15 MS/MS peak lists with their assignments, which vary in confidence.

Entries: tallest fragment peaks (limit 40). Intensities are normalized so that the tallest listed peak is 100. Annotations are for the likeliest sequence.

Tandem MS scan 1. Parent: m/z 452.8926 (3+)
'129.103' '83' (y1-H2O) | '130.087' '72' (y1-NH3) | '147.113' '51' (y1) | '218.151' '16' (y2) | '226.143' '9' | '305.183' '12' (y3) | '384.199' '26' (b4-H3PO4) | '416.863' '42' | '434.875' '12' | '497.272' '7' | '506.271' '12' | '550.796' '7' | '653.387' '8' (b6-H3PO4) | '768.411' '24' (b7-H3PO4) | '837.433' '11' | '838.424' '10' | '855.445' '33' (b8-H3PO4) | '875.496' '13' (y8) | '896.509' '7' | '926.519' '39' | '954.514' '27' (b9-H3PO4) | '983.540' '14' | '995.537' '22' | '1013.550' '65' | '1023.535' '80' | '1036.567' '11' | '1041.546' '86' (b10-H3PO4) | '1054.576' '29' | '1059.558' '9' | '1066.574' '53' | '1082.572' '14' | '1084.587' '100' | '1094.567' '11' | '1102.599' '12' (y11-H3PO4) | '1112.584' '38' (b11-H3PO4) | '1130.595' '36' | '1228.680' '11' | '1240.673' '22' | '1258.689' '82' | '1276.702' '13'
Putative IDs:
1) RASS(ph)LRDSVSAK 0.65
2) RAS(ph)SLRDSVSAK 0.30
The peaks do not settle the modification site.
Source protein: 40S ribosomal protein S6 (A0A913XHB6)
Species: Exaiptasia diaphana

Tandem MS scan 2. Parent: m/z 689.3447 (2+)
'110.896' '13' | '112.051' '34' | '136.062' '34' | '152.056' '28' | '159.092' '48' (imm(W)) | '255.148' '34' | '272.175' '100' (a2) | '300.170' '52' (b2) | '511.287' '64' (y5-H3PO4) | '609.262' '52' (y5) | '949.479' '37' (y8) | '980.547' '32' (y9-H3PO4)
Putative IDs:
1) WLENLLPS(ph)PTK 0.65
2) WLENLLPSPT(ph)K 0.25
The peaks do not settle the modification site.
Source protein: EF-hand domain-containing protein (A0A913XU51)
Species: Exaiptasia diaphana

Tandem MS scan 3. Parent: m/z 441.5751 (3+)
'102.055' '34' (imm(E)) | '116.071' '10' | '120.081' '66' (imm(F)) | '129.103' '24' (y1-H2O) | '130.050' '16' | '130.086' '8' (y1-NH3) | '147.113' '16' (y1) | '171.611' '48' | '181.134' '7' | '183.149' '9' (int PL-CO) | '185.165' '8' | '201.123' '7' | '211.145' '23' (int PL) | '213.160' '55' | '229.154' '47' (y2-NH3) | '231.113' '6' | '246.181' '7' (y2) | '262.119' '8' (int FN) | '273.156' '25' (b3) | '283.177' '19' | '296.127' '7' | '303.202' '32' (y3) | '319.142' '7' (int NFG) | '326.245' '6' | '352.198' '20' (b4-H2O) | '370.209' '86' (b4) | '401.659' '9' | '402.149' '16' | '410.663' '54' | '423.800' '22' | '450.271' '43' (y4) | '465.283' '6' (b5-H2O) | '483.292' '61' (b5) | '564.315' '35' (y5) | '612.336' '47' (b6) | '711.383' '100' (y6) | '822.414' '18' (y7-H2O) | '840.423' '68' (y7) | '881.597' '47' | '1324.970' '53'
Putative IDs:
1) KGSPLEFNFGVK 0.99
Calculated mass: 1321.7030 Da
Error: +0.3 ppm
Explained intensity: 67%
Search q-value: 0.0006
Source protein: FERM domain-containing protein (A0A913X903)
Species: Exaiptasia diaphana

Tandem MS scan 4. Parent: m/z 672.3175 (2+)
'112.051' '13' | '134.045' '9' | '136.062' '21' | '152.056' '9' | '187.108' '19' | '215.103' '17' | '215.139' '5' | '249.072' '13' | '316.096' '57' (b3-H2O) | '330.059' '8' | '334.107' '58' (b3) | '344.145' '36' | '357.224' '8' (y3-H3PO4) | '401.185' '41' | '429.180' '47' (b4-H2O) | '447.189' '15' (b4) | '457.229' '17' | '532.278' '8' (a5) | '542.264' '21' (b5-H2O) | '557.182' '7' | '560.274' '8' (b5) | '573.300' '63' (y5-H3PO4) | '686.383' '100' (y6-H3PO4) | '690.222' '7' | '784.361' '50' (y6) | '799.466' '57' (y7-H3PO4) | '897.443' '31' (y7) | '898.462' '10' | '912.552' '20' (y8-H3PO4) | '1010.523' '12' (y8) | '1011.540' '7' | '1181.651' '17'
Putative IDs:
1) EGM(ox)ILLSELS(ph)R 0.90
2) EGM(ox)ILLS(ph)ELSR 0.05
The peaks do not settle the modification site.
Calculated mass: 1342.6204 Da
Error: +0.1 ppm
Explained intensity: 68%
Source protein: Eukaryotic translation initiation factor 2 subunit 1 (A0A913WTE2)
Species: Exaiptasia diaphana

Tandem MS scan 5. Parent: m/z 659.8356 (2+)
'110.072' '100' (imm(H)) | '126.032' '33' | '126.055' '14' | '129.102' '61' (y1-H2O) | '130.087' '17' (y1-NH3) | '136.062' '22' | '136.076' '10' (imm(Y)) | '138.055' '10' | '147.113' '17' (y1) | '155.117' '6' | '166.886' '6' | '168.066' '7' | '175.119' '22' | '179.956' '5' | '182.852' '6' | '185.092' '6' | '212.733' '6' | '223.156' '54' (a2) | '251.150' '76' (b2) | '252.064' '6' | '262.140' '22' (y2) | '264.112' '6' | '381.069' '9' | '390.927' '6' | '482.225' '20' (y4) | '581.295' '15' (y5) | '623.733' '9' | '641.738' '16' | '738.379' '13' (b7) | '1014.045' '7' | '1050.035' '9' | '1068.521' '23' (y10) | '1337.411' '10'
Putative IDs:
1) HLTTGEVVGYDK 0.90
Calculated mass: 1317.6565 Da
Error: +0.1 ppm
Explained intensity: 66%
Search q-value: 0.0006
Source protein: Transferrin-like domain-containing protein (A0A913YRB0)
Species: Exaiptasia diaphana

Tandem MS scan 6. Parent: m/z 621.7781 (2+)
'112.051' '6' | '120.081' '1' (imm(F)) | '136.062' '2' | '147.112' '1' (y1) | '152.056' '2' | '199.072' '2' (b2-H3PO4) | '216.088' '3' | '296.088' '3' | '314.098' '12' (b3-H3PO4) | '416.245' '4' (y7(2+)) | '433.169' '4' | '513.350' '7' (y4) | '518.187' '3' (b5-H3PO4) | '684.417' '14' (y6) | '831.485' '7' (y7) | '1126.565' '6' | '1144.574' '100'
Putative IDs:
1) (ac)-SS(ph)DFGNPLRK 0.55
2) (ac)-S(ph)SDFGNPLRK 0.45
The peaks do not settle the modification site.

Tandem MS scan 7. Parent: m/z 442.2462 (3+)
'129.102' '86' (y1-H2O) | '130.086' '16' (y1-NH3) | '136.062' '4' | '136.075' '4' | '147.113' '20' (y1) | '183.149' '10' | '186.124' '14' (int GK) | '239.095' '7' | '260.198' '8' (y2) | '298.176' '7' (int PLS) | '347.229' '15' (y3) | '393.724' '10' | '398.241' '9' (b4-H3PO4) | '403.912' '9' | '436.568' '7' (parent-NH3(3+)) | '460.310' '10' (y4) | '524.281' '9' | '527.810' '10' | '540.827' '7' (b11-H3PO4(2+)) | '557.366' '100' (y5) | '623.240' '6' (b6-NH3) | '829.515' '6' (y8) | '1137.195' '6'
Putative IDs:
1) KTS(ph)VSGKPLSLK 0.75
2) KT(ph)SVSGKPLSLK 0.20
3) KTSVS(ph)GKPLSLK 0.05
The peaks do not settle the modification site.

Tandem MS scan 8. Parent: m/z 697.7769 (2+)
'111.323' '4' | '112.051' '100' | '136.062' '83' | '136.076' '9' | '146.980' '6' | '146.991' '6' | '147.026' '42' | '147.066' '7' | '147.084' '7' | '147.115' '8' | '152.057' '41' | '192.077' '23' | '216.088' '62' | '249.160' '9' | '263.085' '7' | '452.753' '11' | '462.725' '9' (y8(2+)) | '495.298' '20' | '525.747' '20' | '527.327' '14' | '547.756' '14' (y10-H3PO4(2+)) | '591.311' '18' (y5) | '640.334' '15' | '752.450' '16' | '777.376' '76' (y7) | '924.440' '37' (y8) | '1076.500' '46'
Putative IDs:
1) DSS(ph)TFGESELSR 0.45
2) DSST(ph)FGESELSR 0.25
3) DS(ph)STFGESELSR 0.20
The peaks do not settle the modification site.
Source protein: Cadherin domain-containing protein (A0A913YFY2)
Species: Exaiptasia diaphana

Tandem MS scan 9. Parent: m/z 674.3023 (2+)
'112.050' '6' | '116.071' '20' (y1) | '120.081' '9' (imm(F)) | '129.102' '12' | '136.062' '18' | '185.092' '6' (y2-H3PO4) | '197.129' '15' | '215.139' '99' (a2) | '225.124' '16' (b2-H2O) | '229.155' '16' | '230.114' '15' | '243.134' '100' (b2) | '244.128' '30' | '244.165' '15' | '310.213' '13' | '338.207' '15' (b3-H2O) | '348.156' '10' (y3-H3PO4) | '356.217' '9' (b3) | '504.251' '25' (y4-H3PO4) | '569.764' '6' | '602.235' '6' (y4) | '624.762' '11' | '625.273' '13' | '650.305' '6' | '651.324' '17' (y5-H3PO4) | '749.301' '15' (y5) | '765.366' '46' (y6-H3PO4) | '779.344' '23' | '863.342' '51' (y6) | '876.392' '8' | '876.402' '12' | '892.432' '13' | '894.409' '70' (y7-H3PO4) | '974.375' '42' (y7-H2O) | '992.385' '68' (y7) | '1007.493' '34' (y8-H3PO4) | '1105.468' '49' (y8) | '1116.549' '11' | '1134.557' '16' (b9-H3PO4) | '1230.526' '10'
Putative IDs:
1) ELIENFRYS(ph)P 0.99
Calculated mass: 1346.5908 Da
Error: -0.5 ppm
Explained intensity: 74%
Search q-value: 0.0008
Source protein: Uncharacterized protein (A0A913YVT8)
Species: Exaiptasia diaphana

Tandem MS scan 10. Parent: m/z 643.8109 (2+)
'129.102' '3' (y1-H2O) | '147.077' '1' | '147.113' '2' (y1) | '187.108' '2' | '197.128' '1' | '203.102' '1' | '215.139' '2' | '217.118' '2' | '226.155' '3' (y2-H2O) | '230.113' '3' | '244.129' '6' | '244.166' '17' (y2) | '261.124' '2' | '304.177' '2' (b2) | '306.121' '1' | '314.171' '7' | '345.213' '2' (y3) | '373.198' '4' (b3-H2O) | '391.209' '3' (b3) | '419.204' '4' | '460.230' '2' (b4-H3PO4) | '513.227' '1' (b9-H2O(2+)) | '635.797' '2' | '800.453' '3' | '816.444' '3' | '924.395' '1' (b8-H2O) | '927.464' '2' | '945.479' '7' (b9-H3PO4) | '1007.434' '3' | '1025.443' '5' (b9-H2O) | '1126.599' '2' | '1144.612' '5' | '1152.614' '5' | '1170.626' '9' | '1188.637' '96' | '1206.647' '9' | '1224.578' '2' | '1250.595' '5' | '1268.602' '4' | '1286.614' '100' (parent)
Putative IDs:
1) RFSS(ph)PVSTTPK 0.65
2) RFS(ph)SPVSTTPK 0.15
3) RFSSPVS(ph)TTPK 0.10
The peaks do not settle the modification site.

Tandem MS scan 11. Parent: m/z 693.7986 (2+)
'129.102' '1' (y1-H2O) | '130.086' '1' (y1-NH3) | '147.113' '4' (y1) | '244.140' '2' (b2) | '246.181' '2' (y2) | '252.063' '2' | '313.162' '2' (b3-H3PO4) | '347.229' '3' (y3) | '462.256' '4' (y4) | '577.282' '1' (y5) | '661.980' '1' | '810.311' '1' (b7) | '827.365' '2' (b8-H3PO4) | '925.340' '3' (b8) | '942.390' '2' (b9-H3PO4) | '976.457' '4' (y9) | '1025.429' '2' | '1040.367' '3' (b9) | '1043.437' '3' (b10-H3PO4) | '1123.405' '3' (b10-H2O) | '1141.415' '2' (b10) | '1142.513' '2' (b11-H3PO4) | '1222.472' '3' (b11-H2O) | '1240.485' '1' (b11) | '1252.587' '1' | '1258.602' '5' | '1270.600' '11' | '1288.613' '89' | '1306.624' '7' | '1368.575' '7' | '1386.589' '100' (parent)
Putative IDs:
1) RSS(ph)GENVDDTVK 0.90
2) RS(ph)SGENVDDTVK 0.05
The peaks do not settle the modification site.
Calculated mass: 1385.5824 Da
Error: +0.2 ppm
Explained intensity: 54%
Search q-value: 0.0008

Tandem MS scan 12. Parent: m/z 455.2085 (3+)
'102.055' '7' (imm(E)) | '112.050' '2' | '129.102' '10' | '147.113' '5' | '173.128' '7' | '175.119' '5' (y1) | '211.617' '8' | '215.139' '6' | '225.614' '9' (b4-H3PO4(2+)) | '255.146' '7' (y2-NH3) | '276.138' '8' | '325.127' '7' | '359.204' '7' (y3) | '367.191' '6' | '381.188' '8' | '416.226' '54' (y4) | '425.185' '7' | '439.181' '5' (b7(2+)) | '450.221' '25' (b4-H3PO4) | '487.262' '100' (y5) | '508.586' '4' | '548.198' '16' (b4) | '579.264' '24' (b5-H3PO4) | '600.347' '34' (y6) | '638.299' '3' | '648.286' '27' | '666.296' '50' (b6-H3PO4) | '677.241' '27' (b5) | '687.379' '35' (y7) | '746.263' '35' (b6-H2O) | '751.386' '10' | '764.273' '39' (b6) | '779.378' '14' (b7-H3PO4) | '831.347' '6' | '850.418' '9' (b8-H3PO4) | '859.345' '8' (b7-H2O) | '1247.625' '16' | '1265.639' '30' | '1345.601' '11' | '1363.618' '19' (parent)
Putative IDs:
1) SRS(ph)HESLAGSPR 0.95
2) S(ph)RSHESLAGSPR 0.05
The peaks do not settle the modification site.
Calculated mass: 1362.6041 Da
Error: -0.3 ppm
Explained intensity: 74%
Source protein: PH domain-containing protein (A0A913Y751)
Species: Exaiptasia diaphana

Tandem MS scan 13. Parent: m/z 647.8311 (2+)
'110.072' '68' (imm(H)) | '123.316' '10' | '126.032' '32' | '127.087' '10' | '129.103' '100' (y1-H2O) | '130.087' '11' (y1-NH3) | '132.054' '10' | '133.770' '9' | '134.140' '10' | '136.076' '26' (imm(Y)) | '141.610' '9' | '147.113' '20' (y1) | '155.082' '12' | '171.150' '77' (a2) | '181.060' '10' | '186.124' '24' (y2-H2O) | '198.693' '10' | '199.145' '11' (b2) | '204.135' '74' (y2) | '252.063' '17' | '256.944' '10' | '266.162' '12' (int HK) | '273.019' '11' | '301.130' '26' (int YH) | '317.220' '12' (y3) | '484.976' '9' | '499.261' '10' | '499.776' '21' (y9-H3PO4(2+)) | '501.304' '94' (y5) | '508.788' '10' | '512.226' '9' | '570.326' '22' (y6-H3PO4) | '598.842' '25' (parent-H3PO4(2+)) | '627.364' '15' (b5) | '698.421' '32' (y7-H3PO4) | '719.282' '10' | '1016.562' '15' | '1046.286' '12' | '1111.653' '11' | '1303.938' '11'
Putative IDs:
1) VVYHKS(ph)PSLGK 0.99
Calculated mass: 1293.6482 Da
Error: -0.5 ppm
Explained intensity: 72%
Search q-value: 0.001

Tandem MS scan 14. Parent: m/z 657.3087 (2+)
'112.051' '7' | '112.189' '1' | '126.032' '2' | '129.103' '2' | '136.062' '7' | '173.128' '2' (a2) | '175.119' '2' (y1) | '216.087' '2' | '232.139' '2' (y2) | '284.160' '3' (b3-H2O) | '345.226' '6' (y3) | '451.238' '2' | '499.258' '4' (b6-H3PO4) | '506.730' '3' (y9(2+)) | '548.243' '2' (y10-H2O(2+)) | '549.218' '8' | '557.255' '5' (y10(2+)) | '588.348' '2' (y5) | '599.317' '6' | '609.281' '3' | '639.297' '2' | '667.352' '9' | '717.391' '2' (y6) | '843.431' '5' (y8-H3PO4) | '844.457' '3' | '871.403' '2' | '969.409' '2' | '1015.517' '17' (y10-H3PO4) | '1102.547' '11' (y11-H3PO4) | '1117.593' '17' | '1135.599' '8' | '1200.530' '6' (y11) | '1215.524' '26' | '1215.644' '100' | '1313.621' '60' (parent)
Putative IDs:
1) LSTAGS(ph)EKDLGR 0.98
Calculated mass: 1312.6024 Da
Error: +0.3 ppm
Explained intensity: 39%
Source protein: Uncharacterized protein (A0A913XP83)
Species: Exaiptasia diaphana

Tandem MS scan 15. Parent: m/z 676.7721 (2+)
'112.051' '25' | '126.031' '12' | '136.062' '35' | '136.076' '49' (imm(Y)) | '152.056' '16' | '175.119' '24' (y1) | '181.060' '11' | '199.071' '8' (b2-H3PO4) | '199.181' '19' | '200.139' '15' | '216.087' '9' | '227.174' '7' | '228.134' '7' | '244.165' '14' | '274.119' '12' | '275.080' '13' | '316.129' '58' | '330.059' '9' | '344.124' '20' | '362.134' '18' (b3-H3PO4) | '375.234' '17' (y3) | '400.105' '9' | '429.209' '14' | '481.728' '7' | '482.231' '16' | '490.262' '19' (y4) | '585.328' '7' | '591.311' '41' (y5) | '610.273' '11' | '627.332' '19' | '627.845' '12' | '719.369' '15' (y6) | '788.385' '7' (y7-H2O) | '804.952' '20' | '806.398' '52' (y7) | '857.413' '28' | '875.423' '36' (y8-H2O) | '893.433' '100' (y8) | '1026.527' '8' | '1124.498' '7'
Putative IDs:
1) (ac)-SS(ph)YSSQTDSIR 0.60
2) (ac)-S(ph)SYSSQTDSIR 0.35
The peaks do not settle the modification site.
Source protein: Ras-related protein Rab-22A (A0A913WU58)
Species: Exaiptasia diaphana

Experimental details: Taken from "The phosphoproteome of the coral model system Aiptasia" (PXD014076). The sample derives from Exaiptasia diaphana. Protein digestion was performed with trypsin. Fragment peaks have been charge-reduced to 1+ wherever their charge could be determined.